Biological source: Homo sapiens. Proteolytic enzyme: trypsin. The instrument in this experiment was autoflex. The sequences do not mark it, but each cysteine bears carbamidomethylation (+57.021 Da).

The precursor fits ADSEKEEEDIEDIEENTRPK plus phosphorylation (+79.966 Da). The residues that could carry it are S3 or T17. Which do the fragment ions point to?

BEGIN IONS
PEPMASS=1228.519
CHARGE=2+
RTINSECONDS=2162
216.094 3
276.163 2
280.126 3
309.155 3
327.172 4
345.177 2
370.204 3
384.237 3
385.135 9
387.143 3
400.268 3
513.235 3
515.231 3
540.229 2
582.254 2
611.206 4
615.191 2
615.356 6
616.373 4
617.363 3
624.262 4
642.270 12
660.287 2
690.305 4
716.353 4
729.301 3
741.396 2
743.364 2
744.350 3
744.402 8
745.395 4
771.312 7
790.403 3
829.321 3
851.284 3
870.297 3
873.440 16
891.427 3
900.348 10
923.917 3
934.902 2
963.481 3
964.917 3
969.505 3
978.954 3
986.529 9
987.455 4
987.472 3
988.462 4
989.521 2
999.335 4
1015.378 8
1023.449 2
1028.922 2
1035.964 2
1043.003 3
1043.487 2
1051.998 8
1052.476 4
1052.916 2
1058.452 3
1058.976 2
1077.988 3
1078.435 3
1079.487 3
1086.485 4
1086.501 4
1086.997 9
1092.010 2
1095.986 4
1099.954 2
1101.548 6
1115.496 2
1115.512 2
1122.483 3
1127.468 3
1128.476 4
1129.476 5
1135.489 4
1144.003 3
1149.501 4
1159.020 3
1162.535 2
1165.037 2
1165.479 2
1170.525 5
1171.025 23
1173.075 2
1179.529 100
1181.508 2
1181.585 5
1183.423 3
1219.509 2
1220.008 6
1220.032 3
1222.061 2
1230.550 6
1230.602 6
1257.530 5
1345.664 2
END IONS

The site of modification is S3; the peptide is ADS[+79.9663]EKEEEDIEDIEENTRPK. Putting the modification on S3 matches y7 at 873.440, y8 at 986.529 and y17^2 at 1051.998; putting it on T17 does not.

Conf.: very high, 99%
Peak annotations:
400.268,y3
615.356,y5
744.402,y6
873.440,y7
986.529,y8
1101.548,y9
1230.602,y10
987.472,y16^2
1051.998,y17^2
1135.489,y18^2
611.206,b5
969.505,y8-NH3
978.954,y16-NH3^2
1043.003,y17-H2O^2
1043.487,y17-NH3^2
1086.501,y18-H3PO4^2
1144.003,y19-H3PO4^2
385.135,b4-H3PO4
513.235,b5-H3PO4
642.270,b6-H3PO4
771.312,b7-H3PO4
851.284,b7-H2O
900.348,b8-H3PO4
1015.378,b9-H3PO4
1128.476,b10-H3PO4
1257.530,b11-H3PO4
1179.529,parent-H3PO4^2
1219.509,parent-H2O^2
1220.008,parent-NH3^2
1086.997,y18-H3PO4^2+i
1129.476,b10-H3PO4+i